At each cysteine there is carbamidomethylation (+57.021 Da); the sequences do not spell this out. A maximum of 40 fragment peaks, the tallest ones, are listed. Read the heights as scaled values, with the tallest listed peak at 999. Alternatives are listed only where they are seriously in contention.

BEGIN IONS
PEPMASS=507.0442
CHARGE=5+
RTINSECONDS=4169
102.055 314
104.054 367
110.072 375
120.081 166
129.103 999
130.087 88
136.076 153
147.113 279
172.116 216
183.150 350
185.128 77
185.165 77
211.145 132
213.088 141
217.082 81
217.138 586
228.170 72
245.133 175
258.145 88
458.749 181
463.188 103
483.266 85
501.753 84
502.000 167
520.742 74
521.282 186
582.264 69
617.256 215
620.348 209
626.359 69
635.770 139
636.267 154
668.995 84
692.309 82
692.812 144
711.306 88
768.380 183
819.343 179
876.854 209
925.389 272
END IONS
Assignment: MLVKPLPDSEEEGHDNQEAHQK
Assignment confidence: 90%
Runners-up: n/a
Mods: none; Calculated mass: 2530.1758 Da; Intensity explained: 57%; From protein: Nuclear receptor coactivator 2 (NCOA2, Q15596); Residues: 202-223
Annotated peaks:
102.055,immonium E
104.054,immonium M
110.072,immonium H
129.103,y1-H2O
130.087,y1-NH3
147.113,y1
217.138,a2
245.133,b2
258.145,y2-NH3
483.266,y4
582.264,y10(2+)
617.256,y16(3+)
711.306,y12(2+)
819.343,y14(2+)
876.854,y15(2+)
925.389,y16(2+)

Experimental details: Species of origin: Homo sapiens. Proteolysis was carried out with trypsin. MS/MS fragmentation: HCD.